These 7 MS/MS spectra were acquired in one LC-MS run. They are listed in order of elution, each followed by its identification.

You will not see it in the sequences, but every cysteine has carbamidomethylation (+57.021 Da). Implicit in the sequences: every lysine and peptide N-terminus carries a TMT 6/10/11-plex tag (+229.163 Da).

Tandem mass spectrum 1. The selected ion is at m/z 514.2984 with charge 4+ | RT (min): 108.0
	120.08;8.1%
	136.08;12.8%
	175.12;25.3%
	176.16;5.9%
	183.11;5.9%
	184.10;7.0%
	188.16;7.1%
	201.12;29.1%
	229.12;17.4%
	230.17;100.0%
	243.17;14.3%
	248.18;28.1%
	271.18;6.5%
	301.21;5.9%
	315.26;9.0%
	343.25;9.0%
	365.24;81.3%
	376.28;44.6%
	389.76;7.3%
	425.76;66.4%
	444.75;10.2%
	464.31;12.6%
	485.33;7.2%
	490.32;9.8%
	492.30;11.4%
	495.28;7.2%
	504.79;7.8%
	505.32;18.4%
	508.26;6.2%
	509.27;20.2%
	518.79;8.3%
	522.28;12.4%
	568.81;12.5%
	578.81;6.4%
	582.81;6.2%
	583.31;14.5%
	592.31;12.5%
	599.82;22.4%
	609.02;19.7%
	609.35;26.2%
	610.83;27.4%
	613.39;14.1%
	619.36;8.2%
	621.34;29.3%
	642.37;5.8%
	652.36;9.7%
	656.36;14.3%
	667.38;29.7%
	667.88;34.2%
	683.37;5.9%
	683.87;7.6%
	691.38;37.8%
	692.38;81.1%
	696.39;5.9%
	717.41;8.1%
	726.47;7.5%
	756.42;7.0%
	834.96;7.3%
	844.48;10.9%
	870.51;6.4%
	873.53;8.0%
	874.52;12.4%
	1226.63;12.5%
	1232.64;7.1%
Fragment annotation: 376.28 -> y1 +K | 490.32 -> y2 +N | 619.36 -> y3 +E | 844.48 -> y5 +PQ | 610.83 -> y8++ +GRY | 667.38 -> y9++ +I | 621.34 -> b3 +VEY | 136.08 -> immonium Y | 230.17 -> cleaved tag | 667.88 -> y9++ isotope
Shortlist:
1. VEYVIGRYPQENK as its M+1 isotope (confidence 0.90)

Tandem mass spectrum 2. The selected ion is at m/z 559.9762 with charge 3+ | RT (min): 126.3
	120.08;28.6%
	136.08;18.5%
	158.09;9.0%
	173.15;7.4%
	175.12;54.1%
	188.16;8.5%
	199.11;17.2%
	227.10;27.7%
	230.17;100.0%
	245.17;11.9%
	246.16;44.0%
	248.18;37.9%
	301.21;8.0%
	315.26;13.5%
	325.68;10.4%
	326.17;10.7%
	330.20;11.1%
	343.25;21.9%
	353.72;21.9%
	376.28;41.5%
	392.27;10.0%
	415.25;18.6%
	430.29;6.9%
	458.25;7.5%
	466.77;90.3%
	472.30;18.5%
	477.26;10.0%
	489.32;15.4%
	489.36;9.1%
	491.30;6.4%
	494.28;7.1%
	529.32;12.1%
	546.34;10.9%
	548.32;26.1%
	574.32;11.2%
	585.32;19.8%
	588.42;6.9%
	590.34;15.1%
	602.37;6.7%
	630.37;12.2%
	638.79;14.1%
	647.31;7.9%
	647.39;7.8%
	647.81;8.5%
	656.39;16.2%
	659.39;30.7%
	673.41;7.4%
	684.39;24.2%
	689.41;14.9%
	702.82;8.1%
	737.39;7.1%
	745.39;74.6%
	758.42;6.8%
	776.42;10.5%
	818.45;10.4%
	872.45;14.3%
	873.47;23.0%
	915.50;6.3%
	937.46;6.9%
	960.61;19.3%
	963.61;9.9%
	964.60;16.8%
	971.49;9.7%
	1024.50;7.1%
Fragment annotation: 175.12 -> y1 +R | 494.28 -> y3 +YR | 353.72 -> y5++ +VL | 466.77 -> y7++ +PE | 343.25 -> b1 +L | 472.30 -> b2 +E | 529.32 -> b3 +G | 630.37 -> b4 +T | 745.39 -> b5 +D | 971.49 -> b7 +PE | 158.09 -> y1-NH3 | 477.26 -> y3-NH3 | 590.34 -> y4-NH3 | 689.41 -> y5-NH3 | 818.45 -> y6-NH3 | 915.50 -> y7-NH3 | 458.25 -> y7-NH3++ | 315.26 -> a1 | 602.37 -> a4 | 326.17 -> internal-PEV | 758.42 -> internal-PEVLYR | 136.08 -> immonium Y | 230.17 -> cleaved tag
Shortlist:
1. LEGTDPEVLYRR as its M+1 isotope (confidence 0.99)

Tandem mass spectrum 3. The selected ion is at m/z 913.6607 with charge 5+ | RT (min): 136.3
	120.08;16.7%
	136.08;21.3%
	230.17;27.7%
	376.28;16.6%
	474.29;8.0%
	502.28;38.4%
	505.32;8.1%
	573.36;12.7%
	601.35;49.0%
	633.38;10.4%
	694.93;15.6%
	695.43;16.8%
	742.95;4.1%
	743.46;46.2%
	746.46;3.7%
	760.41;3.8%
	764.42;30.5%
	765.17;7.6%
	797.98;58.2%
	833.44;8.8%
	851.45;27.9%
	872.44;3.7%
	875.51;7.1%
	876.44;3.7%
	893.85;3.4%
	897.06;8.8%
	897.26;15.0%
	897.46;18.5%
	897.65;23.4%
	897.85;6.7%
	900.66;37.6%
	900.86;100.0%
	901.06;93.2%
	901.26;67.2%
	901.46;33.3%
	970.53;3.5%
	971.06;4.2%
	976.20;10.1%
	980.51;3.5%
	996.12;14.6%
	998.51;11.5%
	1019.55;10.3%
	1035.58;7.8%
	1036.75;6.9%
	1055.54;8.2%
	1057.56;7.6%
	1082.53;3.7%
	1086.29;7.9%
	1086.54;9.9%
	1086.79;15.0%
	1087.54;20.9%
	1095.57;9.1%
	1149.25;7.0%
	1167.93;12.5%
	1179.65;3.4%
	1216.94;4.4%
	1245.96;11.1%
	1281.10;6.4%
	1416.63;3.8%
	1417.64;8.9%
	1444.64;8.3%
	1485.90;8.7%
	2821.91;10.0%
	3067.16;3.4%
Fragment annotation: 376.28 -> y1 +K | 505.32 -> y2 +E | 633.38 -> y3 +Q | 746.46 -> y4 +L | 875.51 -> y5 +E | 694.93 -> y8++ +GKV | 1485.90 -> y9 +P | 743.46 -> y9++ | 502.28 -> b3 +SGQ | 601.35 -> b4 +V | 764.42 -> b5 +Y | 851.45 -> b6 +S | 998.51 -> b7 +F | 1055.54 -> b8 +G | 1444.64 -> b11 +CND | 1416.63 -> b25++ | 833.44 -> b6-H2O | 980.51 -> b7-H2O | 474.29 -> a3 | 573.36 -> a4 | 900.66 -> precursor-CH4SO^5 | 120.08 -> immonium F | 136.08 -> immonium Y | 230.17 -> cleaved tag | 695.43 -> y8++ isotope | 900.86 -> precursor-CH4SO^5 isotope | 901.06 -> precursor-CH4SO^5 2nd isotope | 901.26 -> precursor-CH4SO^5 3rd isotope
Shortlist:
1. SGQVYSFGCNDEGALGRDTSVEGSEM[Oxidation]VPGKVELQEK as its M+1 isotope (confidence 0.90)

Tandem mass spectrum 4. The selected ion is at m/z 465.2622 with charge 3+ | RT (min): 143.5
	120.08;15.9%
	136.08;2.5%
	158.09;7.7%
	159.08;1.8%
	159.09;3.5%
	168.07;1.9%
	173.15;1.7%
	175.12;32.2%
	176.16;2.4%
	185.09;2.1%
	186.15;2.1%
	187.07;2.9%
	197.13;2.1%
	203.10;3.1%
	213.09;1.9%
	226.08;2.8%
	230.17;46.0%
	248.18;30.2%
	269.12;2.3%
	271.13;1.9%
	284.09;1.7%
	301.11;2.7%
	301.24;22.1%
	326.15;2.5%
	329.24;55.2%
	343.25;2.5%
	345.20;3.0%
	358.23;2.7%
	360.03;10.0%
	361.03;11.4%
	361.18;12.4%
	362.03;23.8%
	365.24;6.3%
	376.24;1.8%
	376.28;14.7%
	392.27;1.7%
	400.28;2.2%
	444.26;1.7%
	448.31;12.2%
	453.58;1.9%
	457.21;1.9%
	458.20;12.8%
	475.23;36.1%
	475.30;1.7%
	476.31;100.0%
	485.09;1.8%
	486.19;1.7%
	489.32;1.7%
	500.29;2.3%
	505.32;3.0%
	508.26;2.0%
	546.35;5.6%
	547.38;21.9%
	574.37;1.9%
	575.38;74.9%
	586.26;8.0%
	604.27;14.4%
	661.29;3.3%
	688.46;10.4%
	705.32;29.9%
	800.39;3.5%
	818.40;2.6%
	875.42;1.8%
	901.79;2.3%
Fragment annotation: 175.12 -> y1 +R | 361.18 -> y3 +GE | 475.23 -> y4 +N | 604.27 -> y5 +E | 705.32 -> y6 +T | 818.40 -> y7 +L | 329.24 -> b1 +V | 476.31 -> b2 +F | 575.38 -> b3 +V | 688.46 -> b4 +L | 158.09 -> y1-NH3 | 458.20 -> y4-NH3 | 586.26 -> y5-H2O | 800.39 -> y7-H2O | 301.24 -> a1 | 448.31 -> a2 | 547.38 -> a3 | 159.08 -> internal-GE-CO | 187.07 -> internal-GE | 301.11 -> internal-ENG | 120.08 -> immonium F | 230.17 -> cleaved tag
Shortlist:
1. VFVLTENGER as its M+1 isotope (confidence 0.99)

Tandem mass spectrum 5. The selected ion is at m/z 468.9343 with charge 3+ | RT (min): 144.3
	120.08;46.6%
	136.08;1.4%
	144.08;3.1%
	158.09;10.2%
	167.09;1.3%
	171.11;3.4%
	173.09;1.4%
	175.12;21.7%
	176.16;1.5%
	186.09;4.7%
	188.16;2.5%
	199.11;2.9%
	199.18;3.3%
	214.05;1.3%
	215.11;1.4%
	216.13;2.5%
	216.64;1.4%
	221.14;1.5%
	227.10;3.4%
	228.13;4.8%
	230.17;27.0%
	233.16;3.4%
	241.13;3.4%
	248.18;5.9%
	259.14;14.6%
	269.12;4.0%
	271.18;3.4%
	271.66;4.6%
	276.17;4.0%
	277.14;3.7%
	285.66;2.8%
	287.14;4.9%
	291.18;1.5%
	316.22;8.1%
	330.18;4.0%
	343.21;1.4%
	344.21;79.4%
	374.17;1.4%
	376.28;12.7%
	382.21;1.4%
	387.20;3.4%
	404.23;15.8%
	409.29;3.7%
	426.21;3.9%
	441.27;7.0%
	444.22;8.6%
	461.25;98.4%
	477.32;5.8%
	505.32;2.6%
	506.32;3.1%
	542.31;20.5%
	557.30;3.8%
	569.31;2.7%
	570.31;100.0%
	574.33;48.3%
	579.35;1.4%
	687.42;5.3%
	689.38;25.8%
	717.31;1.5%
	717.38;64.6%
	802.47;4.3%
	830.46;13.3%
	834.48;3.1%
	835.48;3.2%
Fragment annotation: 175.12 -> y1 +R | 276.17 -> y2 +T | 404.23 -> y4 +GA | 461.25 -> y5 +G | 574.33 -> y6 +L | 687.42 -> y7 +I | 834.48 -> y8 +F | 344.21 -> b1 +N | 441.27 -> b2 +P | 570.31 -> b3 +E | 717.38 -> b4 +F | 830.46 -> b5 +I | 158.09 -> y1-NH3 | 259.14 -> y2-NH3 | 330.18 -> y3-NH3 | 387.20 -> y4-NH3 | 444.22 -> y5-NH3 | 557.30 -> y6-NH3 | 316.22 -> a1 | 542.31 -> a3 | 689.38 -> a4 | 802.47 -> a5 | 171.11 -> internal-LG | 173.09 -> internal-AT | 186.09 -> internal-GGA | 199.11 -> internal-PE-CO | 227.10 -> internal-PE | 228.13 -> internal-LGG | 287.14 -> internal-GGAT | 374.17 -> internal-PEF | 120.08 -> immonium F | 230.17 -> cleaved tag | 835.48 -> y8 isotope
Shortlist:
1. NPEFILGGATR as its M+1 isotope (confidence 0.99)

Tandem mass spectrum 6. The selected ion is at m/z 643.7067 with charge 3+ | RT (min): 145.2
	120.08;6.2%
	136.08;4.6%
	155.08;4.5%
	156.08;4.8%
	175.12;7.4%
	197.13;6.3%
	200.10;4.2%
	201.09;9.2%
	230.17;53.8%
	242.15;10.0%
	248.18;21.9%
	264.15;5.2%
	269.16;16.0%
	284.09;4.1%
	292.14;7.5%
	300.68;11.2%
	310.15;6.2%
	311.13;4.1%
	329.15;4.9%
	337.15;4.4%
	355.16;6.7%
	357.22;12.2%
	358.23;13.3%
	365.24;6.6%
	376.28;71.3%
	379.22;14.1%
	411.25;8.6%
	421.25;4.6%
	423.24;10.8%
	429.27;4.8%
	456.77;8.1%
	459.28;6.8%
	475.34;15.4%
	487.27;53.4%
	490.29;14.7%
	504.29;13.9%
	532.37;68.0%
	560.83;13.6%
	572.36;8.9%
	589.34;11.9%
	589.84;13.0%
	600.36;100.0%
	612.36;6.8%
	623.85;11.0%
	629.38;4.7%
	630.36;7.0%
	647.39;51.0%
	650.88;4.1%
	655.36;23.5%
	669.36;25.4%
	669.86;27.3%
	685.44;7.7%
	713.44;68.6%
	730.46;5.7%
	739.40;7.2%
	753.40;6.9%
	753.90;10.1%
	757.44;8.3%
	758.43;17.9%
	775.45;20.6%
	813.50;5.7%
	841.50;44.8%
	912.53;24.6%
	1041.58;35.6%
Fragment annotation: 376.28 -> y1 +K | 475.34 -> y2 +V | 532.37 -> y3 +G | 647.39 -> y4 +N[Deamidated] | 775.45 -> y5 +Q | 358.23 -> b1 +Q | 487.27 -> b2 +E | 600.36 -> b3 +L | 713.44 -> b4 +I | 841.50 -> b5 +Q | 912.53 -> b6 +A | 1041.58 -> b7 +E | 629.38 -> y4-H2O | 630.36 -> y4-NH3 | 758.43 -> y5-NH3 | 459.28 -> a2 | 572.36 -> a3 | 685.44 -> a4 | 813.50 -> a5 | 200.10 -> internal-QA | 201.09 -> internal-AE | 242.15 -> internal-IQ | 311.13 -> internal-QAE-H2O | 329.15 -> internal-QAE | 230.17 -> cleaved tag
Shortlist:
1. QELIQAEIQN[Deamidated]GVK (confidence 0.99)

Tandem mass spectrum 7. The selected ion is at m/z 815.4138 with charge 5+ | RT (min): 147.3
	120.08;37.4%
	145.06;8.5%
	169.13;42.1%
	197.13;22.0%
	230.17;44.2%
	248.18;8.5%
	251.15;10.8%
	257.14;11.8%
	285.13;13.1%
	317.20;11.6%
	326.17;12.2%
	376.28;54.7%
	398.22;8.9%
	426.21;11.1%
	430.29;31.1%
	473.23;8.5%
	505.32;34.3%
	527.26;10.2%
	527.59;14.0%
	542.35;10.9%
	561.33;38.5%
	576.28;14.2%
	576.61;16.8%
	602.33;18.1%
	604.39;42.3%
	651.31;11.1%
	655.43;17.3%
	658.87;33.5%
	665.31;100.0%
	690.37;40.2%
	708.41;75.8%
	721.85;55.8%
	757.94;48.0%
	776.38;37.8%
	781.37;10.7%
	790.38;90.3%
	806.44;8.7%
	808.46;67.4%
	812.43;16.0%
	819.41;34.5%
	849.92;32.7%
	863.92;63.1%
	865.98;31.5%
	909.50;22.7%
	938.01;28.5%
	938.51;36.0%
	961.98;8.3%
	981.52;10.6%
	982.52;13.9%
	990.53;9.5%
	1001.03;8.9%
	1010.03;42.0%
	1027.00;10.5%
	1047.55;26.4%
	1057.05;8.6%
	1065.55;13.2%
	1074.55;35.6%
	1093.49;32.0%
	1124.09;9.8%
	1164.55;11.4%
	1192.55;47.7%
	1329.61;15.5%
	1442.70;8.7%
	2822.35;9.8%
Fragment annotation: 376.28 -> y1 +K | 505.32 -> y2 +E | 604.39 -> y3 +V | 806.44 -> y5 +SD | 990.53 -> y7 +PS | 1047.55 -> y8 +G | 602.33 -> y9++ +R | 658.87 -> y10++ +I | 708.41 -> y11++ +V | 757.94 -> y12++ +V | 808.46 -> y13++ +T | 865.98 -> y14++ +D | 909.50 -> y15++ +S | 938.01 -> y16++ +G | 981.52 -> y17++ +S | 1010.03 -> y18++ +G | 1074.55 -> y19++ +E | 1124.09 -> y20++ +V | 317.20 -> b1 +S | 430.29 -> b2 +I | 561.33 -> b3 +M | 690.37 -> b4 +E | 819.41 -> b5 +E | 1093.49 -> b8 +CGG | 1192.55 -> b9 +V | 1329.61 -> b10 +H | 665.31 -> b10++ | 1442.70 -> b11 +I | 721.85 -> b11++ | 790.38 -> b12++ +H | 527.26 -> b12+++ | 863.92 -> b13++ +F | 576.28 -> b13+++ | 961.98 -> b15++ +PV | 1001.03 -> y18-H2O++ | 1065.55 -> y19-H2O++ | 781.37 -> b12-H2O++ | 145.06 -> internal-GS | 169.13 -> internal-PV-CO | 197.13 -> internal-PV | 251.15 -> internal-HI | 257.14 -> internal-HF-CO | 285.13 -> internal-HF | 326.17 -> internal-PVE | 398.22 -> internal-IHF | 120.08 -> immonium F | 230.17 -> cleaved tag | 527.59 -> b12+++ isotope | 576.61 -> b13+++ isotope | 938.51 -> y16++ isotope
Shortlist:
1. SIMEECGGVHIHFPVEGSGSDTVVIRGPSSDVEK as its M+3 isotope (confidence 0.99)

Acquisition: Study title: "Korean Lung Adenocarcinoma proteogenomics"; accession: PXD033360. Taxon: Homo sapiens. Conditions of this sample: material: lung tissue; clinical group: never-smoker lung adenocarcinoma without EGFR or ALK alteration; extract: tryptic peptides, high-pH reversed-phase fraction, global proteome; fraction: 7. Proteins were cut into peptides with trypsin. Recorded with HCD fragmentation (instrument: Q Exactive).